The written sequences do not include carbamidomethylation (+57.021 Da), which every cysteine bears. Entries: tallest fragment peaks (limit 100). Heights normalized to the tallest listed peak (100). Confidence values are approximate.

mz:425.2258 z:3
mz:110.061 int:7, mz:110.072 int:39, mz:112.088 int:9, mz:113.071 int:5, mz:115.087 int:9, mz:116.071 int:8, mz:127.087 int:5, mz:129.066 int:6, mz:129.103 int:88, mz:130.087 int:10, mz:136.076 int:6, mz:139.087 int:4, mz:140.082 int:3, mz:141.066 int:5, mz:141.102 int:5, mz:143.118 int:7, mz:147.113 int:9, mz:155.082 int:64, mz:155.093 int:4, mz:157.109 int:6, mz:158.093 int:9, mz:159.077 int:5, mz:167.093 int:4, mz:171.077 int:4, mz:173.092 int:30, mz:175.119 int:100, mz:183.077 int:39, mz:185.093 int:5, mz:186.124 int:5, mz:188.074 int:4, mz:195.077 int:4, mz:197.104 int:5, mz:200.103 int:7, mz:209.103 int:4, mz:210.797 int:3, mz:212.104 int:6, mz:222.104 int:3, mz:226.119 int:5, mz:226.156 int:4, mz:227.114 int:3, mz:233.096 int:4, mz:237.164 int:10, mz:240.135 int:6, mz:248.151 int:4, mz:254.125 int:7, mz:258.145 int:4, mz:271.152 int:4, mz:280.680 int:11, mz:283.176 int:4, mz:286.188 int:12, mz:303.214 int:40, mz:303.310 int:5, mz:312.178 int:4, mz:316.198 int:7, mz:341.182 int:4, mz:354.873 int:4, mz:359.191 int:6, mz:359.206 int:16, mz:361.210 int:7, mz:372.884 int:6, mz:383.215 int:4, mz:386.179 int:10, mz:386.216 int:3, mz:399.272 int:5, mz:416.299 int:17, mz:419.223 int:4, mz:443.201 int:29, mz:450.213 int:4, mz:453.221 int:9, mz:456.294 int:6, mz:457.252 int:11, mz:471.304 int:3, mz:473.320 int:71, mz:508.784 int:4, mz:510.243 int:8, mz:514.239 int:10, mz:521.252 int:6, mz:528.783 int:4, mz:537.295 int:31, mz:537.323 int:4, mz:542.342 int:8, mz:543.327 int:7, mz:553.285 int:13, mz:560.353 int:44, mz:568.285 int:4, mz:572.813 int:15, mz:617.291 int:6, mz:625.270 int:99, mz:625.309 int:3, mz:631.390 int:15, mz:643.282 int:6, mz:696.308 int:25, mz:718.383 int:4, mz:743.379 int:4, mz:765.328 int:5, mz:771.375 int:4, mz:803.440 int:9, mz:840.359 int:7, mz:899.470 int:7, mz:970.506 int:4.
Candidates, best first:
1) EAGGRGDASGLKR (0.99)
Modifications: none
Theoretical neutral mass: 1272.6535 Da
Precursor error: +1.7 ppm
Matched intensity: 57%
Bond coverage: 10 of 12
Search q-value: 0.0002
Precursor neutral mass: 1272.656 Da
Order not fixed by the main ion series: G4-R5, G6-D7
Fragment annotation:
112.088 → immonium R-NH3
129.066 → internal AG
141.066 → internal AS-H2O
157.109 → y(1)-H2O
158.093 → y(1)-NH3
159.077 → internal AS
173.092 → a(2)
175.119 → y(1)
183.077 → b(2)-H2O
227.114 → b(5)-H2O(2+)
237.164 → y(4)(2+)
240.135 → internal SGL-H2O
258.145 → internal SGL
271.152 → internal GGR
280.680 → y(5)(2+)
286.188 → y(2)-NH3
303.214 → y(2)
316.198 → y(6)(2+)
386.179 → internal GRGD
399.272 → y(3)-NH3
416.299 → y(3)
419.223 → parent-H2O(3+)
453.221 → b(5)-H2O
456.294 → y(4)-NH3
473.320 → y(4)
508.784 → y(10)(2+)
510.243 → b(6)-H2O
528.783 → y(11)-NH3(2+)
537.295 → y(11)(2+)
542.342 → y(5)-H2O
543.327 → y(5)-NH3
560.353 → y(5)
572.813 → y(12)(2+)
625.270 → b(7)-H2O
631.390 → y(6)
643.282 → b(7)
696.308 → b(8)-H2O
803.440 → y(8)
840.359 → b(10)-H2O

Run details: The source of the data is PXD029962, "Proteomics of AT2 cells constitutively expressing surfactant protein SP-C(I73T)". The sample was obtained from Mus musculus. Recorded for this sample: strain: C57BL/6J; material: isolated lung alveolar type 2 cells; genotype: Sftpc I73T knock-in with Emc3 deletion in AT2 cells (I73T/CreERT;Emc3 flox/flox). Enzyme: trypsin. Fragmentation was carried out by HCD, with Q Exactive HF as the instrument.